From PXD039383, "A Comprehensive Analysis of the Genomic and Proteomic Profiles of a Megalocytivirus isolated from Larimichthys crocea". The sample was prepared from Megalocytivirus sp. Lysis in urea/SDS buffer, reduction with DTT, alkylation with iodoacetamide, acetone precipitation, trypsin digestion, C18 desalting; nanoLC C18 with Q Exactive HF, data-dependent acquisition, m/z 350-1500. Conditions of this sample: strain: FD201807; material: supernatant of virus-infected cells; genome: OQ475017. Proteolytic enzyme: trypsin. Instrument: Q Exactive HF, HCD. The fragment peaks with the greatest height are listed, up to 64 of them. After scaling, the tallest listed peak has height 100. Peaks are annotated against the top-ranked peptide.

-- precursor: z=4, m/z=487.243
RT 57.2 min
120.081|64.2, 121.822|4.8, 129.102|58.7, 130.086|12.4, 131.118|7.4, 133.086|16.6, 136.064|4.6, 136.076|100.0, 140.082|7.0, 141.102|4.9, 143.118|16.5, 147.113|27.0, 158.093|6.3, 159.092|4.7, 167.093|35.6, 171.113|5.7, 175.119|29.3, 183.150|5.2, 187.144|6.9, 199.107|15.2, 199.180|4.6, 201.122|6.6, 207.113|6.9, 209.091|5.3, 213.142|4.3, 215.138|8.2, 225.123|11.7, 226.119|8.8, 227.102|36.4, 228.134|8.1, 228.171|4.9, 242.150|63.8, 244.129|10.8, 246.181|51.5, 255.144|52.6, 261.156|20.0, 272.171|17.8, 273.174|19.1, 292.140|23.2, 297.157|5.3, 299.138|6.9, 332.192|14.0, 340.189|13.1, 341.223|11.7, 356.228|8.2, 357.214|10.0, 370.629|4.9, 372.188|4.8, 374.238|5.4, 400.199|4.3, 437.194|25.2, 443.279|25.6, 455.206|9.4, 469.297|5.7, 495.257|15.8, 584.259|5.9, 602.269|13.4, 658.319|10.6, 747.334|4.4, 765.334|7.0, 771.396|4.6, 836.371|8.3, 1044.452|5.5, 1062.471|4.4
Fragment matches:
147.113  y1+
261.156  y2+
332.192  y3+
495.257  y4+
658.319  y5+
771.396  y6+
292.140  b2+
455.206  b3+
602.269  b4+
765.334  b5+
836.371  b6+
1062.471  b8+
129.102  y1-H2O+
130.086  y1-NH3+
244.129  y2-NH3+
437.194  b3-H2O+
584.259  b4-H2O+
1044.452  b8-H2O+
167.093  a1+
199.107  internal-PE-CO
209.091  internal-PE-H2O
227.102  internal-PE
340.189  internal-PEL
120.081  immonium F
136.076  immonium Y
Proposed sequence: H(cam)PYFYAPELLYYANK
How sure: 55%
Could also be: (cam)-HPYFYAPELLYYANK 20%; something else 25%
The doubt is over which residue is modified.